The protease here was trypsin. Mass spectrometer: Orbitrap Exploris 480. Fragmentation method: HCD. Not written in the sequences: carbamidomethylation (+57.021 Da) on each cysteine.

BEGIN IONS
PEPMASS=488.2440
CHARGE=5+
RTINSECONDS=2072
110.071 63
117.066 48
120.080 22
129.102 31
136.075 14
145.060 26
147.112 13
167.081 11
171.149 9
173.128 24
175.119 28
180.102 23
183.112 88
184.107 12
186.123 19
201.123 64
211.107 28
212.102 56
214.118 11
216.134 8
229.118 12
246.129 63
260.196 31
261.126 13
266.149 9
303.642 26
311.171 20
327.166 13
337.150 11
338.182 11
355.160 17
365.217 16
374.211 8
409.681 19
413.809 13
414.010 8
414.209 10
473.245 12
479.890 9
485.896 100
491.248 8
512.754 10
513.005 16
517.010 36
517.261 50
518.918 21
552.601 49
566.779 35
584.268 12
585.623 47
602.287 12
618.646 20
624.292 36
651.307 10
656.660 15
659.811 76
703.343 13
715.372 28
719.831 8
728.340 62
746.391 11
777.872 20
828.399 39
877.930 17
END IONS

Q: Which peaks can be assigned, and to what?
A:
- 485.896: y12+++
- 659.811: y11++
- 201.123: a2
- 110.071: imm. H
- 246.129: y3++
- 728.340: y12++
- 212.102: int. PN
- 552.601: y14+++
- 117.066: int. GS-CO
- 585.623: y15+++
- 828.399: y14++
- 624.292: y10++
- 566.779: y9++
- 175.119: y1
- 211.107: b2-H2O
- 303.642: y4++
- 145.060: int. GS
- 518.918: y13+++
- 618.646: y16+++
- 311.171: int. PNV
- 777.872: y13++
- 409.681: y6++
- 186.123: int. NV-CO
- 355.160: b4-H2O
- 877.930: y15++
- 656.660: y17+++
- 184.107: int. PN-CO
- 229.118: b2
- 584.268: b6
- 338.182: int. TVH
- 214.118: int. NV
- 216.134: int. SK
- 491.248: y3
- 719.831: y12-NH3++

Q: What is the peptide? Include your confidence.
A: EVGSPNVVTVHADVSKPDDCRR, probability 0.99

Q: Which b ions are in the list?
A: b2 and b6.